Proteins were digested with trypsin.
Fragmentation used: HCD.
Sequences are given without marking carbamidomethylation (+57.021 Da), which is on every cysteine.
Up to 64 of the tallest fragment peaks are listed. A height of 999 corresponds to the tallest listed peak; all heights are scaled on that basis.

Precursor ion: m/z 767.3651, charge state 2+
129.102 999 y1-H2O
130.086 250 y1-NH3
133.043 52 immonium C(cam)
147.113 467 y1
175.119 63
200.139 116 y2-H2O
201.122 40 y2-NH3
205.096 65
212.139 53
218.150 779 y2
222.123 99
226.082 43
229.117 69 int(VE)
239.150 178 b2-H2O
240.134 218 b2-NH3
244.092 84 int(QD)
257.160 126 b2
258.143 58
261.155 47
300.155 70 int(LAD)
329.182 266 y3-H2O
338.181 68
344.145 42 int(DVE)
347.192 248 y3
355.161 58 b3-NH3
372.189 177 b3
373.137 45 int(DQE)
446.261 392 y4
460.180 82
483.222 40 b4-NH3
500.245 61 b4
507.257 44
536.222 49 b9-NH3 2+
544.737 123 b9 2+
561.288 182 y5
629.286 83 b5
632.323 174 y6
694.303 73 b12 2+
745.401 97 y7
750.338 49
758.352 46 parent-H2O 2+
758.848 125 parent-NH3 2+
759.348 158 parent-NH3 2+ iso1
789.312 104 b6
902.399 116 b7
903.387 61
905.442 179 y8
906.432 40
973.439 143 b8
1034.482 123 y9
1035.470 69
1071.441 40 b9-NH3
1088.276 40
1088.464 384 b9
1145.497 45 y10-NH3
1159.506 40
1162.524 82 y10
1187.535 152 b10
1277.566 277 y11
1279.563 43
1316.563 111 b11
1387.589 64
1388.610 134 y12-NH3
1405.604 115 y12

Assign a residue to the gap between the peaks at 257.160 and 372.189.
A gap of 115.029 fits aspartate (D), residue mass 115.027.

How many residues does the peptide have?
Length: 13 residues.

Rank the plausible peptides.
KQDQECLADVEAK (99%)

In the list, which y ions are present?
y1, y2, y3, y4, y5, y6, y7, y8, y9, y10, y11 and y12.